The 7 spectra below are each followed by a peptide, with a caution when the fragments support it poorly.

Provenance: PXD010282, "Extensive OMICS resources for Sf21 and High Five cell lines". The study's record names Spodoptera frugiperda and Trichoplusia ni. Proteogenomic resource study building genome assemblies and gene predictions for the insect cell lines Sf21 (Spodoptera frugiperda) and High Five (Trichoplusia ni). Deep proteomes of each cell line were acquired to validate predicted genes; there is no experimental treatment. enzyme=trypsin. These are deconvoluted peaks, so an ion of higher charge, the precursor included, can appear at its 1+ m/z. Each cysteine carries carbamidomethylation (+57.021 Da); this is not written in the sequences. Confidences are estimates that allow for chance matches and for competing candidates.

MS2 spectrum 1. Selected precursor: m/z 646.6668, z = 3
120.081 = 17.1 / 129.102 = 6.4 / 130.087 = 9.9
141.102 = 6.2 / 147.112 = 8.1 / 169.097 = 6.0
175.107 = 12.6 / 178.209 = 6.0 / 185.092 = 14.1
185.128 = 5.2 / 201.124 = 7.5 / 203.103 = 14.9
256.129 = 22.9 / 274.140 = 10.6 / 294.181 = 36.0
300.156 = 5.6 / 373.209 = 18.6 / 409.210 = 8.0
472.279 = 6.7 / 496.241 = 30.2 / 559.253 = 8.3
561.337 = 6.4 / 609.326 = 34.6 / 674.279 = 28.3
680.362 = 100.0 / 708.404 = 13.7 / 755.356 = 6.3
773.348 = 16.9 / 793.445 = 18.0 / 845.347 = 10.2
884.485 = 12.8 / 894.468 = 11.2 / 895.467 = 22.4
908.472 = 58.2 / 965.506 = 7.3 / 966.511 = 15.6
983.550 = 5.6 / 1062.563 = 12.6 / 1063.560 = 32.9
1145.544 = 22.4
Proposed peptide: TTAVVN(-nh3)GEFKDIALSDFK (tentative, 55%); or another sequence or form (tentative, 45%)
Neutral mass: 1936.979 Da
Interpreted peaks:
120.081 = 17.1 = F immonium / 129.102 = 6.4 = y1-H2O / 130.087 = 9.9 = y1-NH3
141.102 = 6.2 = ? / 147.112 = 8.1 = y1 / 169.097 = 6.0 = ?
175.107 = 12.6 = a2 / 178.209 = 6.0 = ? / 185.092 = 14.1 = b2-H2O
185.128 = 5.2 = internal IA / 201.124 = 7.5 = internal LS / 203.103 = 14.9 = b2
256.129 = 22.9 = b3-H2O / 274.140 = 10.6 = b3 / 294.181 = 36.0 = y2
300.156 = 5.6 = internal DIA / 373.209 = 18.6 = b4 / 409.210 = 8.0 = y3
472.279 = 6.7 = b5 / 496.241 = 30.2 = y4 / 559.253 = 8.3 = ?
561.337 = 6.4 = ? / 609.326 = 34.6 = y5 / 674.279 = 28.3 = ?
680.362 = 100.0 = y6 / 708.404 = 13.7 = ? / 755.356 = 6.3 = b8
773.348 = 16.9 = ? / 793.445 = 18.0 = y7 / 845.347 = 10.2 = ?
884.485 = 12.8 = ? / 894.468 = 11.2 = ? / 895.467 = 22.4 = ?
908.472 = 58.2 = y8 / 965.506 = 7.3 = ? / 966.511 = 15.6 = ?
983.550 = 5.6 = ? / 1062.563 = 12.6 = ? / 1063.560 = 32.9 = ?
1145.544 = 22.4 = b11

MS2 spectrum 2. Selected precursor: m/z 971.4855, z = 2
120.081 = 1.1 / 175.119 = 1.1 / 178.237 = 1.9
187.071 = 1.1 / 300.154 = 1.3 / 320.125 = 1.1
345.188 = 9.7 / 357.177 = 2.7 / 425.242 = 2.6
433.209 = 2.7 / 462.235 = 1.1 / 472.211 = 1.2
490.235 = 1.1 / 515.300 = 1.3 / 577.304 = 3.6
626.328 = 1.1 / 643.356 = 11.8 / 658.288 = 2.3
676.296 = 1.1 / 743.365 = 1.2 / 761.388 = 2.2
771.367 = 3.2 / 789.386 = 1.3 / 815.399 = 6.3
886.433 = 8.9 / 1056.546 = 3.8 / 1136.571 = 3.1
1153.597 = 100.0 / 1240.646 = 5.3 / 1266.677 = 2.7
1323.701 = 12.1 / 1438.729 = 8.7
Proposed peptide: GELGFDGLPGLAGDQGLP(ox)GR (leaning, 75%); or another sequence or form (doubtful, 25%)
Neutral mass: 1940.956 Da
Interpreted peaks:
120.081 = 1.1 = F immonium / 175.119 = 1.1 = y1 / 178.237 = 1.9 = ?
187.071 = 1.1 = b2 / 300.154 = 1.3 = b3 / 320.125 = 1.1 = internal GFD
345.188 = 9.7 = y3 / 357.177 = 2.7 = b4 / 425.242 = 2.6 = ?
433.209 = 2.7 = internal LGFD / 462.235 = 1.1 = ? / 472.211 = 1.2 = ?
490.235 = 1.1 = ? / 515.300 = 1.3 = y5 / 577.304 = 3.6 = y12^2
626.328 = 1.1 = y6-NH3 / 643.356 = 11.8 = y6 / 658.288 = 2.3 = b7-H2O
676.296 = 1.1 = b7 / 743.365 = 1.2 = ? / 761.388 = 2.2 = a8
771.367 = 3.2 = b8-H2O / 789.386 = 1.3 = b8 / 815.399 = 6.3 = y8
886.433 = 8.9 = b9 / 1056.546 = 3.8 = b11 / 1136.571 = 3.1 = y12-NH3
1153.597 = 100.0 = y12 / 1240.646 = 5.3 = ? / 1266.677 = 2.7 = y13
1323.701 = 12.1 = y14 / 1438.729 = 8.7 = y15

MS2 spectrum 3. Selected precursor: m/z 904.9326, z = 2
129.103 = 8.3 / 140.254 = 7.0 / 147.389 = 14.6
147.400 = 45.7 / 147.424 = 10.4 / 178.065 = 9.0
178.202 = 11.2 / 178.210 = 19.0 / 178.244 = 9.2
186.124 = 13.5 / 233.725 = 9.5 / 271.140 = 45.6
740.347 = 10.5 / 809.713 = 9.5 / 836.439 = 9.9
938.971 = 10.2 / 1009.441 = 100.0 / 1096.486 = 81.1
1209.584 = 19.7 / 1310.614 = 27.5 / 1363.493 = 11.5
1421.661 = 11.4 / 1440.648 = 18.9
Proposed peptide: GVNVETISP(ox)GDESTYPK (doubtful, 20%); or GVNVETISPGDESTYP(ox)K (doubtful, 15%); or another sequence or form (leaning, 65%)
Neutral mass: 1807.851 Da
Interpreted peaks, assuming the first:
129.103 = 8.3 = a2 / 140.254 = 7.0 = ? / 147.389 = 14.6 = ?
147.400 = 45.7 = ? / 147.424 = 10.4 = ? / 178.065 = 9.0 = ?
178.202 = 11.2 = ? / 178.210 = 19.0 = ? / 178.244 = 9.2 = ?
186.124 = 13.5 = ? / 233.725 = 9.5 = ? / 271.140 = 45.6 = b3
740.347 = 10.5 = ? / 809.713 = 9.5 = ? / 836.439 = 9.9 = ?
938.971 = 10.2 = ? / 1009.441 = 100.0 = y9 / 1096.486 = 81.1 = y10
1209.584 = 19.7 = y11 / 1310.614 = 27.5 = y12 / 1363.493 = 11.5 = ?
1421.661 = 11.4 = y13-H2O / 1440.648 = 18.9 = ?

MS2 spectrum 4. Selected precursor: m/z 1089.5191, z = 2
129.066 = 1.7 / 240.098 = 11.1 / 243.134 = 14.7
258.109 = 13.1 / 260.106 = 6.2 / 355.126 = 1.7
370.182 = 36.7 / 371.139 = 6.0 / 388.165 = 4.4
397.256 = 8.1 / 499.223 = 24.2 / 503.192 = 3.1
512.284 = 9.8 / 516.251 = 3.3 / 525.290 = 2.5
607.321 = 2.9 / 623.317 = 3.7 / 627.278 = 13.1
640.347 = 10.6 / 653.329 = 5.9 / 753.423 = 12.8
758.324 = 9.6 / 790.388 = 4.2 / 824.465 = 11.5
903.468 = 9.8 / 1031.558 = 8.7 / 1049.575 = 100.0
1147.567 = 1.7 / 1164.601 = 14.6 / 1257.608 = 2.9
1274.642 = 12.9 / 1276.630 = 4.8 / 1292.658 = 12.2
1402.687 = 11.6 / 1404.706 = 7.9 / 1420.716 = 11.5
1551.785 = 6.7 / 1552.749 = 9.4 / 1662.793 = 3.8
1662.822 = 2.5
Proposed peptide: CILEQ(-nh3)MQQDPQALQDHLK (tentative, 50%); or another sequence or form (tentative, 50%)
Neutral mass: 2177.024 Da
Interpreted peaks:
129.066 = 1.7 = ? / 240.098 = 11.1 = ? / 243.134 = 14.7 = internal LE
258.109 = 13.1 = ? / 260.106 = 6.2 = internal MQ / 355.126 = 1.7 = ?
370.182 = 36.7 = ? / 371.139 = 6.0 = internal Q(-nh3)MQ / 388.165 = 4.4 = internal MQQ
397.256 = 8.1 = y3 / 499.223 = 24.2 = ? / 503.192 = 3.1 = internal MQQD
512.284 = 9.8 = y4 / 516.251 = 3.3 = b4 / 525.290 = 2.5 = y9^2
607.321 = 2.9 = ? / 623.317 = 3.7 = y5-NH3 / 627.278 = 13.1 = b5
640.347 = 10.6 = y5 / 653.329 = 5.9 = internal PQALQD / 753.423 = 12.8 = y6
758.324 = 9.6 = b6 / 790.388 = 4.2 = ? / 824.465 = 11.5 = y7
903.468 = 9.8 = ? / 1031.558 = 8.7 = y9-H2O / 1049.575 = 100.0 = y9
1147.567 = 1.7 = y10-NH3 / 1164.601 = 14.6 = y10 / 1257.608 = 2.9 = ?
1274.642 = 12.9 = y11-H2O / 1276.630 = 4.8 = ? / 1292.658 = 12.2 = y11
1402.687 = 11.6 = ? / 1404.706 = 7.9 = ? / 1420.716 = 11.5 = y12
1551.785 = 6.7 = ? / 1552.749 = 9.4 = ? / 1662.793 = 3.8 = y14
1662.822 = 2.5 = ?

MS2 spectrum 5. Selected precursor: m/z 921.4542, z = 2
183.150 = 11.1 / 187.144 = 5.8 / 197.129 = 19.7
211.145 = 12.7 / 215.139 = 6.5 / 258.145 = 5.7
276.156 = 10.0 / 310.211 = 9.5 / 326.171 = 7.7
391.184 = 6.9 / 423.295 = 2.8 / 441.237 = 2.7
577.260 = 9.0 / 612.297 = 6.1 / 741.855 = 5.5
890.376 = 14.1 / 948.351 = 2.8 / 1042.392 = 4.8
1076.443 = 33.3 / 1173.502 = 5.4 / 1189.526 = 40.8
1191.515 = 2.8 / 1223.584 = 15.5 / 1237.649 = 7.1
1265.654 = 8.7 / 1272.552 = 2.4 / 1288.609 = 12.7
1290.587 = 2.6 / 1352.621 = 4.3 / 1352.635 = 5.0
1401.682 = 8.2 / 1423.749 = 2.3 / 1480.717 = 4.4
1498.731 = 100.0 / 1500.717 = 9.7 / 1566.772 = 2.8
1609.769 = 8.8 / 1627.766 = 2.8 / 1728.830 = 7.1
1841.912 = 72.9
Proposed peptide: ITEPLVLGEGPHWDEK + a sodium ion in place of a proton (+21.982 Da) (site open) (fairly confident, 90%)
Neutral mass: 1840.894 Da
Interpreted peaks:
183.150 = 11.1 = internal PL-CO / 187.144 = 5.8 = a2 / 197.129 = 19.7 = b2-H2O
211.145 = 12.7 = internal PL / 215.139 = 6.5 = b2 / 258.145 = 5.7 = y2-H2O
276.156 = 10.0 = y2 / 310.211 = 9.5 = internal PLV / 326.171 = 7.7 = b3-H2O
391.184 = 6.9 = y3 / 423.295 = 2.8 = internal PLVL / 441.237 = 2.7 = b4
577.260 = 9.0 = y4 / 612.297 = 6.1 = ? / 741.855 = 5.5 = ?
890.376 = 14.1 = ? / 948.351 = 2.8 = ? / 1042.392 = 4.8 = ?
1076.443 = 33.3 = y9 / 1173.502 = 5.4 = ? / 1189.526 = 40.8 = y10
1191.515 = 2.8 = ? / 1223.584 = 15.5 = ? / 1237.649 = 7.1 = ?
1265.654 = 8.7 = b12 / 1272.552 = 2.4 = ? / 1288.609 = 12.7 = y11
1290.587 = 2.6 = ? / 1352.621 = 4.3 = ? / 1352.635 = 5.0 = ?
1401.682 = 8.2 = y12 / 1423.749 = 2.3 = ? / 1480.717 = 4.4 = y13-H2O
1498.731 = 100.0 = y13 / 1500.717 = 9.7 = ? / 1566.772 = 2.8 = b14
1609.769 = 8.8 = y14-H2O / 1627.766 = 2.8 = y14 / 1728.830 = 7.1 = y15
1841.912 = 72.9 = parent

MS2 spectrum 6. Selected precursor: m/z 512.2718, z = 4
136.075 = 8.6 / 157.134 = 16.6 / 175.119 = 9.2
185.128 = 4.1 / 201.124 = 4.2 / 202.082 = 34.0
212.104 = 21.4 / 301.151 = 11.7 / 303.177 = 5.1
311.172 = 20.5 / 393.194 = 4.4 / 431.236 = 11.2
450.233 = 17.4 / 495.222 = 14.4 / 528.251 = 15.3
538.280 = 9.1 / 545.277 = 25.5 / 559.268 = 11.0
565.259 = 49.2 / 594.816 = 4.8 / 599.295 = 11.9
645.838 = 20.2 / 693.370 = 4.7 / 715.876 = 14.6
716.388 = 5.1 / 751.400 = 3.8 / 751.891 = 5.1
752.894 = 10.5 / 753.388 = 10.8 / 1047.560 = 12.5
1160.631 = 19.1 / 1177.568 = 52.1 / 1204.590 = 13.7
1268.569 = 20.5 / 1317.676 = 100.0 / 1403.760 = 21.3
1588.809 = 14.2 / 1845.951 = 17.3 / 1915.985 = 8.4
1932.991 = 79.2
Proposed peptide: ISNVQTIIPALELANQQR, carrying a calcium ion in place of two protons (+37.947 Da) at an undetermined site (fairly confident, 90%)
Neutral mass: 2045.058 Da
Interpreted peaks:
136.075 = 8.6 = ? / 157.134 = 16.6 = internal AL-CO / 175.119 = 9.2 = y1
185.128 = 4.1 = internal AL / 201.124 = 4.2 = b2 / 202.082 = 34.0 = internal SN
212.104 = 21.4 = ? / 301.151 = 11.7 = internal SNV / 303.177 = 5.1 = y2
311.172 = 20.5 = ? / 393.194 = 4.4 = ? / 431.236 = 11.2 = y3
450.233 = 17.4 = ? / 495.222 = 14.4 = ? / 528.251 = 15.3 = y4-NH3
538.280 = 9.1 = ? / 545.277 = 25.5 = y4 / 559.268 = 11.0 = ?
565.259 = 49.2 = ? / 594.816 = 4.8 = ? / 599.295 = 11.9 = y5-NH3
645.838 = 20.2 = y11^2 / 693.370 = 4.7 = y12-H2O^2 / 715.876 = 14.6 = ?
716.388 = 5.1 = ? / 751.400 = 3.8 = ? / 751.891 = 5.1 = ?
752.894 = 10.5 = y13^2 / 753.388 = 10.8 = ? / 1047.560 = 12.5 = ?
1160.631 = 19.1 = ? / 1177.568 = 52.1 = y10 / 1204.590 = 13.7 = ?
1268.569 = 20.5 = ? / 1317.676 = 100.0 = b12 / 1403.760 = 21.3 = ?
1588.809 = 14.2 = ? / 1845.951 = 17.3 = y16 / 1915.985 = 8.4 = ?
1932.991 = 79.2 = y17

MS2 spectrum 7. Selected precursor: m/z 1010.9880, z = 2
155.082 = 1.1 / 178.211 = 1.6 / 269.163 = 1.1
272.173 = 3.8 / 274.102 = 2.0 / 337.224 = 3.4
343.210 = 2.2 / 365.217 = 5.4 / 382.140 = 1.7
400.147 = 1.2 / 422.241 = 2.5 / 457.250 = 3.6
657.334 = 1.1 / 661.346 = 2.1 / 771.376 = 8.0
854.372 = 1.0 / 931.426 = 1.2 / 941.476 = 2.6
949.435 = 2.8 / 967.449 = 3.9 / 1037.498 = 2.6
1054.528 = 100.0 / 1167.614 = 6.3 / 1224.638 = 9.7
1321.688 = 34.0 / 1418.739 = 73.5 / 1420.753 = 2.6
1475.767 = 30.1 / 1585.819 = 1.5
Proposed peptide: GSTGDQGPPGLP(ox)GINAENAPR (fairly confident, 90%)
Mods: oxidation on P12; Molecular formula: C83H133N27O32; Matched intensity: 95%; Neutral mass: 2019.961 Da; Order not shown by the fragments: G1-Q6, G13-I14, A16-E17, P20-R21
Interpreted peaks:
155.082 = 1.1 = internal GP / 178.211 = 1.6 = ? / 269.163 = 1.1 = ?
272.173 = 3.8 = y2 / 274.102 = 2.0 = internal TGD / 337.224 = 3.4 = ?
343.210 = 2.2 = y3 / 365.217 = 5.4 = internal PPGL / 382.140 = 1.7 = ?
400.147 = 1.2 = b5-H2O / 422.241 = 2.5 = ? / 457.250 = 3.6 = y4
657.334 = 1.1 = y6 / 661.346 = 2.1 = y13^2 / 771.376 = 8.0 = y7
854.372 = 1.0 = b10 / 931.426 = 1.2 = ? / 941.476 = 2.6 = y9
949.435 = 2.8 = b11-H2O / 967.449 = 3.9 = b11 / 1037.498 = 2.6 = y10-NH3
1054.528 = 100.0 = y10 / 1167.614 = 6.3 = y11 / 1224.638 = 9.7 = y12
1321.688 = 34.0 = y13 / 1418.739 = 73.5 = y14 / 1420.753 = 2.6 = ?
1475.767 = 30.1 = y15 / 1585.819 = 1.5 = y16-H2O